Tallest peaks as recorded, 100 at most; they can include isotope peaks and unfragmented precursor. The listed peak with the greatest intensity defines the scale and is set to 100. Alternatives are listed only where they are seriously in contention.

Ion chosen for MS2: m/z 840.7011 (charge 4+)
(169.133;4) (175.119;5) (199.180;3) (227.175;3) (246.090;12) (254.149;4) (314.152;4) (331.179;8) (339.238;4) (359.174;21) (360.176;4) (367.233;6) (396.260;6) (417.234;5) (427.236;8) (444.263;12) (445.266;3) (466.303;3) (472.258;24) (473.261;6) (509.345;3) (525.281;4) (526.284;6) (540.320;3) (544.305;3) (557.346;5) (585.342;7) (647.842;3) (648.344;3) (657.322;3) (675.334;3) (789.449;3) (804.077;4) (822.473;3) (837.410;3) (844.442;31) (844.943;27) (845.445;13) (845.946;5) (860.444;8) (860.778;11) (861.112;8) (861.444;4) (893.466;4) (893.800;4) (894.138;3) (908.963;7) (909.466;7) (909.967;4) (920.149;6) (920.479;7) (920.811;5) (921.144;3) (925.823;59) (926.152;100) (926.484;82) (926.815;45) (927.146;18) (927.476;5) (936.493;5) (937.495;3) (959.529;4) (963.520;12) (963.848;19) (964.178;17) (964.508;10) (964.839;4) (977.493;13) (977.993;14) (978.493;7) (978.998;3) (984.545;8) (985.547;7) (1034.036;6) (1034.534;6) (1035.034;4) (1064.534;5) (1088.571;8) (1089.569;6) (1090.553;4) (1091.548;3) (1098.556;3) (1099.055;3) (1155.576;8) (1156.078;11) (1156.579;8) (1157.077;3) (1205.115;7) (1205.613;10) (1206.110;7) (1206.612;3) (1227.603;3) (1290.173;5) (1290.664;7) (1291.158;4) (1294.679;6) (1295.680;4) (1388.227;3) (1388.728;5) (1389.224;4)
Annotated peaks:
- 175.119: y1 +R
- 417.234: y6²⁺
- 844.442: y14²⁺
- 908.963: y15²⁺ +E
- 977.493: y16²⁺ +H
- 1034.036: y17²⁺ +L
- 1098.556: y18²⁺ +E
- 1155.576: y19²⁺ +N
- 1205.115: y20²⁺ +V
- 1290.173: y22²⁺ +GI
- 860.444: y22³⁺
- 893.466: y23³⁺ +V
- 1388.227: y24²⁺ +P
- 925.823: y24³⁺
- 963.520: y25³⁺ +I
- 246.090: b3 +GGM
- 359.174: b4 +L
- 472.258: b5 +L
- 585.342: b6 +I
- 331.179: a4
- 444.263: a5
- 557.346: a6
- 199.180: int LL-CO
- 227.175: int LL
- 254.149: int PVG
- 367.233: int IPVG
- 466.303: int PVGIV
- 360.176: b4+i
- 445.266: a5+i
- 473.261: b5+i
- 844.943: y14²⁺+i
- 845.445: y14²⁺+2i
- 845.946: y14²⁺+3i
- 860.778: y22³⁺+i
- 861.112: y22³⁺+2i
- 861.444: y22³⁺+3i
- 893.800: y23³⁺+i
- 894.138: y23³⁺+2i
- 909.466: y15²⁺+i
- 909.967: y15²⁺+2i
- 926.152: y24³⁺+i
- 926.484: y24³⁺+2i
- 926.815: y24³⁺+3i
- 963.848: y25³⁺+i
- 964.178: y25³⁺+2i
- 964.508: y25³⁺+3i
- 977.993: y16²⁺+i
- 978.493: y16²⁺+2i
- 978.998: y16²⁺+3i
- 1034.534: y17²⁺+i
- 1035.034: y17²⁺+2i
- 1099.055: y18²⁺+i
- 1156.078: y19²⁺+i
- 1156.579: y19²⁺+2i
- 1157.077: y19²⁺+3i
- 1205.613: y20²⁺+i
- 1206.110: y20²⁺+2i
- 1206.612: y20²⁺+3i
- 1290.664: y22²⁺+i
- 1291.158: y22²⁺+2i
- 1388.728: y24²⁺+i
- 1389.224: y24²⁺+2i
First choice: GGMLLIPVGIVNELHEPPTFPTVDRPYLER 99%
PTMs: none | Elemental formula: C154H243N39O43S | Calculated monoisotopic mass: 3358.7748 Da | Precursor mass error: +0.2 ppm | Species: Aquifex aeolicus | Order not fixed by the main ion series: G1-M3, G9-I10, P17-D24, R25-E29

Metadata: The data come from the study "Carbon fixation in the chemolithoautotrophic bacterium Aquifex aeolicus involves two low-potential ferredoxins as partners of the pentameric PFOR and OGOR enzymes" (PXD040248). Sampled organism(s): Aquifex aeolicus. Experimental condition: strain: VF5; material: cells; medium: SME mineral medium with thiosulfate under H2/CO2; time: late exponential phase; extract: total protein extract (5% SDS), S-Trap digestion. Peptides were produced with trypsin as the protease. These are HCD spectra acquired on Q Exactive.